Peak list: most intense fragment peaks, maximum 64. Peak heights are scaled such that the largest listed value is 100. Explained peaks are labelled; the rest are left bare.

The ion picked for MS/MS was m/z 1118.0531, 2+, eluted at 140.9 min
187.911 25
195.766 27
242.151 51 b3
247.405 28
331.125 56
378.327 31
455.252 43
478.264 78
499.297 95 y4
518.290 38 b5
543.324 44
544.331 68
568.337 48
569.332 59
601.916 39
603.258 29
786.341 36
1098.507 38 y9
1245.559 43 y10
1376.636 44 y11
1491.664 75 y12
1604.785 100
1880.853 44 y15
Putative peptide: GALIYLLDMFC(cam)NSTHPQVR (90%)
Mods: carbamidomethylation on C11
Chemical formula: C99H155N27O28S2
Calculated monoisotopic mass: 2234.0976 Da
Precursor error: -2.7 ppm
Order not fixed by the main ion series: G1-L3, C11-H15, P16-R19

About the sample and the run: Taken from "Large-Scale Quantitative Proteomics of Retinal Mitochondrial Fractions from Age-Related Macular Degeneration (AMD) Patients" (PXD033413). The sample under study is from Homo sapiens. The sample: material: retinal pigment epithelium, organelle-enriched fraction; clinical group: early AMD (Minnesota Grading System stage 2). Proteolytic enzyme: trypsin. Measurements were performed with Orbitrap Fusion Lumos as the instrument.